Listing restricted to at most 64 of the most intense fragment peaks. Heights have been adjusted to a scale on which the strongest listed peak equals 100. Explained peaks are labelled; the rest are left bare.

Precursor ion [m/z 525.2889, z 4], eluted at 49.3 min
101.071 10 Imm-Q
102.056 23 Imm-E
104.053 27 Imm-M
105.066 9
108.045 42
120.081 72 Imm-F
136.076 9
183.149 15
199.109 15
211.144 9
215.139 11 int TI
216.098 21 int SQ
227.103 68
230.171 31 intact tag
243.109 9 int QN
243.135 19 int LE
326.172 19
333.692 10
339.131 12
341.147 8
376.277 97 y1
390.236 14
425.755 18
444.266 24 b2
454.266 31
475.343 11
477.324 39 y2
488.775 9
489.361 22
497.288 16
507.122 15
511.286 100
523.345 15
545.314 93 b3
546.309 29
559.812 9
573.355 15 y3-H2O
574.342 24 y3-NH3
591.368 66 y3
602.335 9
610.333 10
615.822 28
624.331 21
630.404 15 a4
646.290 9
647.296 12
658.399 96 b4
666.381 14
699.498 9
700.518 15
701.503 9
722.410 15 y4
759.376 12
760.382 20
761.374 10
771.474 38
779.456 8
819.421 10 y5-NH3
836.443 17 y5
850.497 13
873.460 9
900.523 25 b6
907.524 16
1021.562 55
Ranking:
* (tmt)-VDTILEFSQNMNTK(tmt) (prob. 0.99)
Calculated monoisotopic mass: 2097.1182 Da | Precursor error: +4.0 ppm | Intensity explained: 48% | From protein: Exportin-1 (Xpo1, Q80U96) | Observed mass: 2097.126 Da | Residues the ladder does not order: V1-D2, L5-E6, F7-Q9

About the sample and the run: Sample source (organism): Rattus norvegicus. Conditions of this sample: material: adenohypophysis; multiplexed conditions: negative control and GnRH (gonadorelin) treated. Digestion: trypsin. Instrument: Q Exactive HF (fragmentation by HCD).